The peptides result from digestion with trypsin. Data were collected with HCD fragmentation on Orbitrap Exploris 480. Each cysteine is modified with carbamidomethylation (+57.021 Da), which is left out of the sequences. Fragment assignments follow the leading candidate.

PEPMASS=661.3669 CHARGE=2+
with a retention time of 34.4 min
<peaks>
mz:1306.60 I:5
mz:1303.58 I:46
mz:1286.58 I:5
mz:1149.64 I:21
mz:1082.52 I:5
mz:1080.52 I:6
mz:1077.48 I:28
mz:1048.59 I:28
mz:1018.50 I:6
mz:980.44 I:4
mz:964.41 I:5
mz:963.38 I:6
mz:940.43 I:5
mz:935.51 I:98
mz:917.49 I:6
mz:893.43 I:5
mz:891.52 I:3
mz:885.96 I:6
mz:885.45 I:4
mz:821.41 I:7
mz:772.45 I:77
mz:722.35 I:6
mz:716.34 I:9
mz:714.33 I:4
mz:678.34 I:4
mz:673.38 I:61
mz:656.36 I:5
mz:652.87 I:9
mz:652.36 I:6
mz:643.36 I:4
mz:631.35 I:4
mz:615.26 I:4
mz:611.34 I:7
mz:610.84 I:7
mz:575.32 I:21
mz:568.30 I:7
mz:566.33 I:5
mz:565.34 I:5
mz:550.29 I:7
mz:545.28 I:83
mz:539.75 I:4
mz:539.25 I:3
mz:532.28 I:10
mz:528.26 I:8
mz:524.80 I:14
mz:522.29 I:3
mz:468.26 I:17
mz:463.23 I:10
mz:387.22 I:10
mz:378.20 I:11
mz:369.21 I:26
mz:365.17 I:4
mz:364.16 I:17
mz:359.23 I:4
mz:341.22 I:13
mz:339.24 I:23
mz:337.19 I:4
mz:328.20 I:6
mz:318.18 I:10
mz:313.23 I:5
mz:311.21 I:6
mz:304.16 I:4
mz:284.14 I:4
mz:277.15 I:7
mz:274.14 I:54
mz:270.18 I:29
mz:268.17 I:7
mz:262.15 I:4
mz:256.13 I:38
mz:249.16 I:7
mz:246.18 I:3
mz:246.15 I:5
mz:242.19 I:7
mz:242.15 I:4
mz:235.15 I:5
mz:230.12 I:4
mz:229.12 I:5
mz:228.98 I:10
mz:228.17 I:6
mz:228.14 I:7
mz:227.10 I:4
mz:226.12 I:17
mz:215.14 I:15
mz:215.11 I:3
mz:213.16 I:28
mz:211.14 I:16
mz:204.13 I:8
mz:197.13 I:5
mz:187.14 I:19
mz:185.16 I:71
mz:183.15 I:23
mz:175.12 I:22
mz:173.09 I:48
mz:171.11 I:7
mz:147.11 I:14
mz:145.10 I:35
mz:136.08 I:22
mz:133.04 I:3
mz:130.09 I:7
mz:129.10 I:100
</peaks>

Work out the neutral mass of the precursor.
With 1.00728 as the proton mass, (m/z − 1.00728) × 2 = 1320.719 Da.

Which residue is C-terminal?
R, arginine.

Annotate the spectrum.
{"y1 +R": 175.12, "y2 +S": 262.15, "y4 +PW": 545.28, "y5 +K": 673.38, "y5^2+": 337.19, "y6 +V": 772.45, "y7 +Y": 935.51, "y7^2+": 468.26, "y8 +L": 1048.59, "y8^2+": 524.80, "y9 +T": 1149.64, "y9^2+": 575.32, "y10^2+ +A": 610.84, "b2 +TA": 173.09, "b3 +T": 274.14, "b4 +L": 387.22, "b5 +Y": 550.29, "y4-NH3": 528.26, "b3-H2O": 256.13, "b4-H2O": 369.21, "b5-H2O": 532.28, "b9-NH3^2+": 522.29, "a2": 145.10, "a3": 246.15, "a4": 359.23, "precursor-H2O^2+": 652.36, "int. TL-CO": 187.14, "int. TL-H2O": 197.13, "int. TL": 215.14, "int. VK": 228.17, "int. LY-CO": 249.16, "int. LY": 277.15, "int. PW": 284.14, "int. TLY": 378.20, "imm. Y": 136.08, "y10^2+ M+1": 611.34}

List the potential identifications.
TATLYVKPWSR
Match confidence: 99%

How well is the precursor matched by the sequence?
Theory gives m/z 661.3668; the error is then +0.2 ppm.

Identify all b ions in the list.
b2, b3, b4 and b5.